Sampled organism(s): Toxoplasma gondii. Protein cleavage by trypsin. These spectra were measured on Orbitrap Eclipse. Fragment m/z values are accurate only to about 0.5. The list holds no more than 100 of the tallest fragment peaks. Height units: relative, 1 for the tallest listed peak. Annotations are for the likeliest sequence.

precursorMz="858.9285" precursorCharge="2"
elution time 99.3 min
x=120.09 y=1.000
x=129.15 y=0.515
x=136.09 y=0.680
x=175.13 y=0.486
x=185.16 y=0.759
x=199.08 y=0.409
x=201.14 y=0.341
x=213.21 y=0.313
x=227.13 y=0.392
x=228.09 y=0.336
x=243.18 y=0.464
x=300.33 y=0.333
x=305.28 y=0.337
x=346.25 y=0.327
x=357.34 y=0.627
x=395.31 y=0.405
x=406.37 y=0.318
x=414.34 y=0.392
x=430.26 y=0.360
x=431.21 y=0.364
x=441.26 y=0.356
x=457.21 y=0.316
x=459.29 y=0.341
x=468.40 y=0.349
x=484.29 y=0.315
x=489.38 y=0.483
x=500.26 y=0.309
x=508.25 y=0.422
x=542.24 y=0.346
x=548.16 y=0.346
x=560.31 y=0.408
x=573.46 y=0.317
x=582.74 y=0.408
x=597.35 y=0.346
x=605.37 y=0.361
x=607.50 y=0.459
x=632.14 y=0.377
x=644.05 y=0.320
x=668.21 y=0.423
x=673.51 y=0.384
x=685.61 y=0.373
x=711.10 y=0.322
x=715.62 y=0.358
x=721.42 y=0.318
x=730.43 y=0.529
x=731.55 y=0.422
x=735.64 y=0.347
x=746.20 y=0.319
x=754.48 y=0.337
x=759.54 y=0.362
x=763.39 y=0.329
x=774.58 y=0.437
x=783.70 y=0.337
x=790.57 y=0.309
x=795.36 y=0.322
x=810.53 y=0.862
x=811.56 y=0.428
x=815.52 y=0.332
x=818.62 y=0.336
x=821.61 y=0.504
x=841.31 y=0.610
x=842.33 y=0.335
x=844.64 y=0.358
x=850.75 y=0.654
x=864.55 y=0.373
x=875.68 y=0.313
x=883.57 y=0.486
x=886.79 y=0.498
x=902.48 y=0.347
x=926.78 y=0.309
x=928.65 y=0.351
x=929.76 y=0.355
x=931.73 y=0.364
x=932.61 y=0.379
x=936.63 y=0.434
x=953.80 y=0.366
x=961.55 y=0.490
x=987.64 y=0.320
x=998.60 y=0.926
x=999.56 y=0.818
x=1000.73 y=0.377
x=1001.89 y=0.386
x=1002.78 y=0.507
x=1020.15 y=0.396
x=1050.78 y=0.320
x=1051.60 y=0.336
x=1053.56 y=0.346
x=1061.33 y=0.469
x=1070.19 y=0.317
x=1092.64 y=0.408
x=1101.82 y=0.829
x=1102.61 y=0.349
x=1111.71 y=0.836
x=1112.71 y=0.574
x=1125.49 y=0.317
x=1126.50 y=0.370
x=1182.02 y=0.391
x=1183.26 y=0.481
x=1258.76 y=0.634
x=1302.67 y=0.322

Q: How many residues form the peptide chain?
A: The peptide has 14 residues.

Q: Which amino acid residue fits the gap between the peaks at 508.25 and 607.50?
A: The gap is 99.25, which matches valine (V), residue mass 99.07.

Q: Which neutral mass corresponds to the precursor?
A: 1715.842 Da, the result of (m/z minus 1.00728) times 2.

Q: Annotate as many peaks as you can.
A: 120.09: imm. F, 136.09: imm. Y, 175.13: y1, 201.14: b2, 395.31: y3, 441.26: b4-H2O, 459.29: b4, 508.25: y4, 607.50: y5, 754.48: y6, 883.57: y7, 998.60: y8, 1111.71: y9, 1112.71: y9 13C, 1258.76: y10

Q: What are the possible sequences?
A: LSEEFIDEFVLYGR
Confidence: very high

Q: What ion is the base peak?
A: Ion: imm. F. m/z: 120.09. Corresponds to the immonium ion of phenylalanine.

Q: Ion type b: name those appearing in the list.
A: b2 and b4.

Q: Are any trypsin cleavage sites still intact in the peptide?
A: No site was missed.

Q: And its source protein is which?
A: Uncharacterized protein (TGME49_224700, S8F0H4), residues 1388 to 1401.